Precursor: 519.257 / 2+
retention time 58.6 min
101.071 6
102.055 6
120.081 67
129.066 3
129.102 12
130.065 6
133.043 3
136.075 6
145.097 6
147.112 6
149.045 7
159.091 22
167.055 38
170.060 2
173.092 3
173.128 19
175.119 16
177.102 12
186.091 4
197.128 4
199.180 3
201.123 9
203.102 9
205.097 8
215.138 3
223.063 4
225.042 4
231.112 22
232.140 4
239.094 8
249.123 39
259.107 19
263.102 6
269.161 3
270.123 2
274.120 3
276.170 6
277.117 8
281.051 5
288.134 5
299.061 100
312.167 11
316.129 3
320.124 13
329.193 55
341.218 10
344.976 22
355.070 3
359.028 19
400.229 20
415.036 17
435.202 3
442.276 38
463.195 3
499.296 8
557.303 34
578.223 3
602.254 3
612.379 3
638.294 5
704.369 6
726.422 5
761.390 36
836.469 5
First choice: EFGFDIPGR
Assignment confidence: near certain
Molecular formula: C48H68N12O14; Calculated monoisotopic mass: 1036.4978 Da; Matched intensity: 46%; Bond coverage: 7 of 8; Source protein: 5-oxoprolinase-like (LOC116292573, A0A6P8HIV0); Precursor neutral mass: 1036.499 Da
Fragment matches: 120.081: imm(F), 329.193: y3, 249.123: a2, 442.276: y4, 761.390: y7, 557.303: y5, 259.107: b2-H2O, 175.119: y1, 320.124: internal GFD, 177.102: internal FG-CO, 312.167: y3-NH3, 205.097: internal FG, 277.117: b2, 704.369: y6, 102.055: a1, 263.102: internal FD, 232.140: y2, 578.223: b5-H2O, 316.129: b3-H2O, 463.195: b4-H2O

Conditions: Source organism: Actinia fragacea. The protease here was trypsin. Instrument of acquisition: Q Exactive HF.